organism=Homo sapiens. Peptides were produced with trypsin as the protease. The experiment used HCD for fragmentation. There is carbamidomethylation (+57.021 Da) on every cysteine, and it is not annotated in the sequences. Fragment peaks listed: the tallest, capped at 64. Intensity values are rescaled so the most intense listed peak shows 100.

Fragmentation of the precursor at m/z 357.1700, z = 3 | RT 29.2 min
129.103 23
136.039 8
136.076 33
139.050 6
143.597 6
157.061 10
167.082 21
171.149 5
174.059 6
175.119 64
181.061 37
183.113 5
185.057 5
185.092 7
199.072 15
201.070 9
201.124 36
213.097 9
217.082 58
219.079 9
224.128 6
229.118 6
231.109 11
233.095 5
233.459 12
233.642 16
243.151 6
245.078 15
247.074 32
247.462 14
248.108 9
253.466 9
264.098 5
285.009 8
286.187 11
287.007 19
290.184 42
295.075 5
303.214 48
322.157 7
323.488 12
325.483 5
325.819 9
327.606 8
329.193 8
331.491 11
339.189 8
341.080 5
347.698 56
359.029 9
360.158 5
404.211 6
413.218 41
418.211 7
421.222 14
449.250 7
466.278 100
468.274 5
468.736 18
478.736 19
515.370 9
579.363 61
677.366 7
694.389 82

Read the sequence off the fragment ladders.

Precursor (3+) at m/z 357.1700: neutral mass 1068.488 Da.

y-ion ladder, read starting at the C-terminus, from H2O plus a proton (19.018):
y1 175.119: +156.101 = R
y2 303.214: +128.095 = K
y3 466.278: +163.064 = Y
y4 579.363: +113.085 = L/I
y5 694.389: +115.026 = D
Last y ion to MH+: 375.11 = an open gap

The steps fix [375.11 Da]DLYKR, where a mass stands for residues that they leave open. L stands for leucine or isoleucine, which have the same mass.

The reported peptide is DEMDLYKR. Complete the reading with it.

375.11 = DEM (calculated 375.110)
The whole peptide comes to 1068.491 Da, against 1068.488 measured.

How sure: 99%
Peak identities: {"imm. Y": 136.076, "y2-NH3²⁺": 143.597, "y1": 175.119, "int. DL-CO": 201.124, "a2": 217.082, "int. MD-CO": 219.079, "int. DL": 229.118, "y3²⁺": 233.642, "b2": 245.078, "int. MD": 247.074, "y2-NH3": 286.187, "y4²⁺": 290.184, "y2": 303.214, "y5-NH3²⁺": 339.189, "y5²⁺": 347.698, "int. MDL": 360.158, "y6-H2O²⁺": 404.211, "y6²⁺": 413.218, "y3-NH3": 449.250, "y3": 466.278, "y7-H2O²⁺": 468.736, "y4": 579.363, "y5-NH3": 677.366, "y5": 694.389}